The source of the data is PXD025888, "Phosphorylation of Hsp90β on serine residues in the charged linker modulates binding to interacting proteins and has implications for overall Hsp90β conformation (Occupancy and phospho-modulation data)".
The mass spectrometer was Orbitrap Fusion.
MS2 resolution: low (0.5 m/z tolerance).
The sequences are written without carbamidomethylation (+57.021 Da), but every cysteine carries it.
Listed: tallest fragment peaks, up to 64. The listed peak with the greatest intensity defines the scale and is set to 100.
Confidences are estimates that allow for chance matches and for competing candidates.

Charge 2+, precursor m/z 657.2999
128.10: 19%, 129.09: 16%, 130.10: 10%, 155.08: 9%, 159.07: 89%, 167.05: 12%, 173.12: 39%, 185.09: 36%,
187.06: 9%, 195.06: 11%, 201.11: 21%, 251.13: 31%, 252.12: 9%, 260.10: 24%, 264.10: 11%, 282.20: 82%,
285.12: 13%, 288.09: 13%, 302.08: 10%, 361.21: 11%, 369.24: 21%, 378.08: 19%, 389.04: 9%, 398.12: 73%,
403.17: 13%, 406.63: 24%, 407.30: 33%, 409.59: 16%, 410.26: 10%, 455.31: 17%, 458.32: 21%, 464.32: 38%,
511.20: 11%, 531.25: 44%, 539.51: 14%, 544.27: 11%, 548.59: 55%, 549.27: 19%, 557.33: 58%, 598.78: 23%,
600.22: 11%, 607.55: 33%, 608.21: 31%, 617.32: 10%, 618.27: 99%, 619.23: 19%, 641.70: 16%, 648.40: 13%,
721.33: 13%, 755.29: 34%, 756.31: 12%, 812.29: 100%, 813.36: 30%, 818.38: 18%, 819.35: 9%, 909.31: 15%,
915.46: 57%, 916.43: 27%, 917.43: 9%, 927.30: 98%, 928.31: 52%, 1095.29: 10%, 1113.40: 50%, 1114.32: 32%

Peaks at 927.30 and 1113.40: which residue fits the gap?
The gap amounts to 186.10; the matching residue is tryptophan (W) at residue mass 186.08.

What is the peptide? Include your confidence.
VTWDGHSGSMAR(+10.01)
Chance of being right: 99%
Other candidates: none

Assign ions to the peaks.
812.29 y8, 618.27 y6, 927.30 y9, 159.07 Imm-W, 557.33 y10²⁺, 928.31 y9 iso1, 1113.40 y10, 531.25 y5, 173.12 a2, 464.32 y9²⁺ or b9²⁺, 185.09 y1, 755.29 y7, 1114.32 y10 iso1, 608.21 y11²⁺, 813.36 y8 iso1, 406.63 y8²⁺, 201.11 b2, 378.08 y7²⁺, 619.23 y6 iso1, 909.31 b9-H2O or y9-H2O, 648.40 p-H2O²⁺, 756.31 y7 iso1, 167.05 y1-H2O, 600.22 y6-H2O

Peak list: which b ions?
b2.

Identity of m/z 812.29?
m/z 812.29 corresponds to y8, i.e. the last 8 residues (GHSGSMAR), charge 1+.